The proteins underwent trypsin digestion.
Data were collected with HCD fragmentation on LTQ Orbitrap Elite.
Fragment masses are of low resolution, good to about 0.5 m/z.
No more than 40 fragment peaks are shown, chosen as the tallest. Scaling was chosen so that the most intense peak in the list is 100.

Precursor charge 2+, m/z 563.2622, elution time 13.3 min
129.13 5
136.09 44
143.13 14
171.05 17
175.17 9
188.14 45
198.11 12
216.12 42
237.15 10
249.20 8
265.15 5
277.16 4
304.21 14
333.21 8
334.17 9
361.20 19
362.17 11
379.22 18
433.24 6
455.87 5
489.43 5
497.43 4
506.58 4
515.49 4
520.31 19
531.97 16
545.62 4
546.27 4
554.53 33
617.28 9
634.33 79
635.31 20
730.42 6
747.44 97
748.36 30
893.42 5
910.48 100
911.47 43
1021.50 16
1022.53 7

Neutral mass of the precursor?
1124.510 Da. Working: subtract the proton mass 1.00728 from the m/z, then multiply by 2.

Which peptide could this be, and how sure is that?
NTYLNSEER (99%)

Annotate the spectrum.
136.09 is imm. Y; 175.17 is y1; 188.14 is a2; 198.11 is b2-18; 216.12 is b2; 304.21 is y2; 361.20 is b3-18; 379.22 is b3; 433.24 is y3; 455.87 is y7^2; 497.43 is y8-18^2; 506.58 is y8^2; 520.31 is y4; 554.53 is prec-18^2; 617.28 is y5-17; 634.33 is y5; 635.31 is y5 iso1; 730.42 is y6-17; 747.44 is y6; 748.36 is y6 iso1; 893.42 is y7-17; 910.48 is y7; 911.47 is y7 iso1